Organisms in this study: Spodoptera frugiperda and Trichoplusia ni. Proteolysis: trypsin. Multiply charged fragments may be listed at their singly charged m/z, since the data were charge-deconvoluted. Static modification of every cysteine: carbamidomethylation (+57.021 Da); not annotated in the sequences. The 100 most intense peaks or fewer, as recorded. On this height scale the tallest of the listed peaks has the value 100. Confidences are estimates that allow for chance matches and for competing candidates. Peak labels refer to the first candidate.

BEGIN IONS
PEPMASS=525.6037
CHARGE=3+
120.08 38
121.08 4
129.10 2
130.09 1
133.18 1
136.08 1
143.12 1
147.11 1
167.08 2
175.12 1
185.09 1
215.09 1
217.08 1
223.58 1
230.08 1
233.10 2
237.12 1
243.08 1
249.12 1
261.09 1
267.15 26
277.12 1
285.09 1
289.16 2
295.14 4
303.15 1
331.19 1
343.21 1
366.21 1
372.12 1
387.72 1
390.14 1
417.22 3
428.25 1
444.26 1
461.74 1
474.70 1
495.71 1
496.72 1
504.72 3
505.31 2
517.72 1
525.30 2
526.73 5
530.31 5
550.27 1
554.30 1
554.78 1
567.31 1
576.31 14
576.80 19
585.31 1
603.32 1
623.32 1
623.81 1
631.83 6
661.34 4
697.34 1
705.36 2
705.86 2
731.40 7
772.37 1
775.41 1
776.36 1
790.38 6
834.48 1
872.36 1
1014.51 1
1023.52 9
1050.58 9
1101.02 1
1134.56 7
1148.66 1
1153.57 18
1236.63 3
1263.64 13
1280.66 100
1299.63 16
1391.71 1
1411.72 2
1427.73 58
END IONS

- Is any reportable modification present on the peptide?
  No modification to report.

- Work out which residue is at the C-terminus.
  K = lysine.

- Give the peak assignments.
  147.11,y1 +K
505.31,y4 +TTR
731.40,y6 +PE
366.21,y6 2+
444.26,y7 2+ +R
1050.58,y8 +Y
576.31,y9 2+ +T
1280.66,y10 +E
1427.73,y11 +F
295.14,b2 +FF
129.10,y1-H2O
130.09,y1-NH3
567.31,y9-H2O 2+
1263.64,y10-NH3
631.83,y10-H2O 2+
705.36,y11-H2O 2+
267.15,a2
249.12,internal FE-CO
277.12,internal FE
120.08,Imm-F
136.08,Imm-Y
121.08,Imm-F 13C

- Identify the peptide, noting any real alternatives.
  - FFETYRPETTRK (high)

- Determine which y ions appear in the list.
  y1, y4, y6, y7, y8, y9, y10 and y11.

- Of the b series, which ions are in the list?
  b2.

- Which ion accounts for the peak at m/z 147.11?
  m/z 147.11 is identified as y1, representing the last residue (K), charge 1+.